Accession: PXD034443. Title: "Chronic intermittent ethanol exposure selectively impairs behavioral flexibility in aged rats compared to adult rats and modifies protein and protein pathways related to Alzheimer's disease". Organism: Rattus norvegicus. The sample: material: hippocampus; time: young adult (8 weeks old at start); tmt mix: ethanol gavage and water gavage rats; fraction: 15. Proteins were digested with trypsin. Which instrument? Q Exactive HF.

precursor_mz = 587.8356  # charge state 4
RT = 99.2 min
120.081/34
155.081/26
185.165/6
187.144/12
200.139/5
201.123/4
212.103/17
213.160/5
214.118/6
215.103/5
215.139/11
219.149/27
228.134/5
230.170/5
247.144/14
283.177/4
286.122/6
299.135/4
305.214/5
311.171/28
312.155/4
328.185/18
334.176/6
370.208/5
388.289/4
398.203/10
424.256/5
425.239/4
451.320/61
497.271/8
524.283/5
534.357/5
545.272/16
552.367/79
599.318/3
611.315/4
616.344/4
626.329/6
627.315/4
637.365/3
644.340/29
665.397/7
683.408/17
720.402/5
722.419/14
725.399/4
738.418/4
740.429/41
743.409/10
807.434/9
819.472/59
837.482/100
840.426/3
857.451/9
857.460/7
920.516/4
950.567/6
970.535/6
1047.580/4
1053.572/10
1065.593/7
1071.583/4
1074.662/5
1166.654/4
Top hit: VFSPNVVNLTLVDLPGMTK(tmtpro)
Match probability: 99%
Modified residues: a TMTpro tag on K19 | Elemental formula: C101[13C]7H179N23[15N]2O30S | Calculated monoisotopic mass: 2347.3146 Da | Explained intensity: 91% | Source protein: Dynamin-1-like protein (Dnm1l, O35303) | Protein positions: 147-165 | Order not fixed by the main ion series: V1-F2, P4-N5, L11-V12
Ions assigned:
ion	m/z
imm(F)	120.08
int. PG	155.08
int. LV-CO	185.17
int. LT-CO	187.14
int. NL-CO	200.14
int. PN	212.10
int. LV	213.16
int. NV	214.12
int. VD	215.10
int. LT	215.14
a2	219.15
int. NL	228.13
b2	247.14
int. PGM	286.12
int. SPN	299.14
cleaved tag	305.21
int. PNV	311.17
int. LVD	328.19
b3	334.18
int. SPNV	398.20
int. VDLP	425.24
y1	451.32
int. PNVVN	524.28
y2-H2O	534.36
b5	545.27
y2	552.37
a6	616.34
b6-H2O	626.33
b6-NH3	627.32
int. PNVVNL	637.37
b6	644.34
y3-H2O	665.40
y3	683.41
y4-H2O	722.42
b7-H2O	725.40
y4	740.43
b7	743.41
y5-H2O	819.47
y5	837.48
b8-NH3	840.43
b8	857.45
y6	950.57
b9	970.54
y7-H2O	1047.58
b10-H2O	1053.57
y7	1065.59
b10	1071.58
b11-H2O	1166.65